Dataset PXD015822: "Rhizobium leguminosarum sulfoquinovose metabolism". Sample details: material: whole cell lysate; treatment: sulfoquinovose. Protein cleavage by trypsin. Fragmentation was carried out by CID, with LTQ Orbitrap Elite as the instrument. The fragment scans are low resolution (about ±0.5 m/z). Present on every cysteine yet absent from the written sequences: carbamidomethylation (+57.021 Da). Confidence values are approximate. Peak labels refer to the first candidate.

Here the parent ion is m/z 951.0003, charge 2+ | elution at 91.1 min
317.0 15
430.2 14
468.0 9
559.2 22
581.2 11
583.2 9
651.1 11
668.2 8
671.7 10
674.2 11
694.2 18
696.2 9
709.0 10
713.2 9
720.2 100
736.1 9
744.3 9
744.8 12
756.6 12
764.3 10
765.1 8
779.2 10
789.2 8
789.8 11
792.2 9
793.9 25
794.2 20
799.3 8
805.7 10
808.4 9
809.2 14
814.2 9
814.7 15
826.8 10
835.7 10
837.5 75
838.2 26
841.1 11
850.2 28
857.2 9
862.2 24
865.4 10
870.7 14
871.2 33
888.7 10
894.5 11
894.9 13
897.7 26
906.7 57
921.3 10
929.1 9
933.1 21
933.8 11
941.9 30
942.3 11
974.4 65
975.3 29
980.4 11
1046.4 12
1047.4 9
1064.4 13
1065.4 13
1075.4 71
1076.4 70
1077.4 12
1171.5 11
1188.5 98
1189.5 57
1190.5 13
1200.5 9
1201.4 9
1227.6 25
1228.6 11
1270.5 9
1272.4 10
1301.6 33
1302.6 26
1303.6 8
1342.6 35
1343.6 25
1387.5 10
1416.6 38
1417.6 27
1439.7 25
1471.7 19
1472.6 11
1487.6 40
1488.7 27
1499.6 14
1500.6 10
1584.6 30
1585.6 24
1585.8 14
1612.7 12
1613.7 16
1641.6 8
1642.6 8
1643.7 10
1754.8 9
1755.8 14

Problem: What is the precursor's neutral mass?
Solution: The neutral mass is 1899.986 Da, from (m/z − 1.00728) × 2.

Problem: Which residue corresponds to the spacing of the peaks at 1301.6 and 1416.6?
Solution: The distance between the peaks is 115.0, which fits the residue mass of aspartate (D), 115.0.

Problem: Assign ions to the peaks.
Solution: 1188.5 (y10) | 837.5 (y7 or y15++) | 1075.4 (y9) | 974.4 (y8) | 1189.5 (y10 isotope) | 1487.6 (y13) | 1416.6 (y12) | 1342.6 (b12) | 1301.6 (y11) | 941.9 (parent-H2O++) | 1584.6 (b14) | 975.3 (y8 isotope) | 1417.6 (y12 isotope) | 1488.7 (y13 isotope) | 1302.6 (y11 isotope) | 793.9 (y14++) | 1343.6 (b12 isotope) | 1227.6 (b11) | 1585.6 (b14 isotope) | 559.2 (y5) | 1471.7 (b13) | 1613.7 (a15) | 317.0 (y3) | 430.2 (y4) | 1064.4 (b10) | 1046.4 (b10-H2O) | 1228.6 (b11 isotope) | 894.5 (y16++) | 1472.6 (b13 isotope) | 1171.5 (y10-NH3) | 674.2 (y6) | 696.2 (b7-NH3) | 808.4 (b8-H2O) | 1047.4 (b10-H2O isotope) | 1754.8 (b16) | 583.2 (b6-NH3) | 713.2 (b7) | 744.3 (y13++) | 1641.6 (b15) | 1642.6 (b15 isotope)

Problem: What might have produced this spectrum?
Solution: LNSVADILTHYDEIGLK
Probability: 0.99
Competing matches: none in contention

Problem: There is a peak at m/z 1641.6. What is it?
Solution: At m/z 1641.6: b15, corresponding to the first 15 residues (LNSVADILTHYDEIG), charge 1+.

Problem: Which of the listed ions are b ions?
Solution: b7, b10, b11, b12, b13, b14, b15 and b16.